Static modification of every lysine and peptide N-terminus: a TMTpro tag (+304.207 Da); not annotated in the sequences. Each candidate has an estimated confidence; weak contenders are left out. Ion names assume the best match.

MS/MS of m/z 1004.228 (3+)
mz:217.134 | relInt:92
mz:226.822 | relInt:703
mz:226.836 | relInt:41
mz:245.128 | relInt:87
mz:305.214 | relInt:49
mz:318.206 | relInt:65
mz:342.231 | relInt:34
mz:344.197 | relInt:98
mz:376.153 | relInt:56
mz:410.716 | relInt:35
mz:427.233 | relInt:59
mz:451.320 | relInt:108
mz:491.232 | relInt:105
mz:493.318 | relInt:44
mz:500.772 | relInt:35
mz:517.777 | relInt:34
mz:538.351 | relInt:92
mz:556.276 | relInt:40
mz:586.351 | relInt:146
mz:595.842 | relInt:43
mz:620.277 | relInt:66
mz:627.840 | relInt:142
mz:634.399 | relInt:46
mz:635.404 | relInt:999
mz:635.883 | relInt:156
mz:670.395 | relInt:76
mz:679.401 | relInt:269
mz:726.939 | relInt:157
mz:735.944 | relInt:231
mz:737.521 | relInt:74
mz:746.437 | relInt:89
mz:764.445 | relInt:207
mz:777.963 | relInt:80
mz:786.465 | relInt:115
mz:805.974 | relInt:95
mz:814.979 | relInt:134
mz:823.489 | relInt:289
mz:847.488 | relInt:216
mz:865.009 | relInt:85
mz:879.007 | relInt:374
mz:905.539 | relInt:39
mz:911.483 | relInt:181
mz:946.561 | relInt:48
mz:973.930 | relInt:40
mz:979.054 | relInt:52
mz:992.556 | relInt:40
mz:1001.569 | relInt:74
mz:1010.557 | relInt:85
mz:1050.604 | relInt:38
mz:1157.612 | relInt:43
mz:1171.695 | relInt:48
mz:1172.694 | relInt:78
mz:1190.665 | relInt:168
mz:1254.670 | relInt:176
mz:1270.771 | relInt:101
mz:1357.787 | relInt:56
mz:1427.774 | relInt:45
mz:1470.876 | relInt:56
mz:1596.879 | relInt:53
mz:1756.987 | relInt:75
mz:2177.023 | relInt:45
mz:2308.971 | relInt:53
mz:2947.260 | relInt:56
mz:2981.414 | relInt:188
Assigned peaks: 217.134 internal-PF-28, 245.128 internal-PF, 305.214 tag ion, 318.206 y3(2+), 344.197 internal-PFV, 376.153 internal-VM[+15.9949]E, 451.320 y1, 491.232 internal-PFVM[+15.9949], 493.318 b3(2+), 538.351 y2, 586.351 b5(2+), 595.842 y8-64(2+), 620.277 internal-PFVM[+15.9949]E, 627.840 y8(2+), 635.404 y3, 635.883 b6(2+), 670.395 b7-18(2+), 679.401 b7(2+), 726.939 b8-18(2+), 735.944 b8(2+), 737.521 b1, 746.437 y4-18, 764.445 y4, 777.963 b9-17(2+), 786.465 b9(2+), 805.974 b10-18(2+), 814.979 b10(2+), 847.488 y5-64, 879.007 b11(2+), 911.483 y5, 1010.557 y6, 1050.604 b14(2+), 1157.612 y7, 1171.695 b5, 1190.665 y8-64, 1254.670 y8, 1270.771 b6, 1357.787 b7, 1470.876 b8, 1756.987 b11
Candidates, best first:
1. KFTGEVSLTGQPFVM[+15.9949]EPSK | 0.99
Modified residues: oxidation on M15
Monoisotopic mass: 3009.6667 Da
Matched intensity: 71%
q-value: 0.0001
Order not shown by the fragments: F2-T3, G4-E5

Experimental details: The protease here was trypsin. Instrument = Orbitrap Fusion Lumos.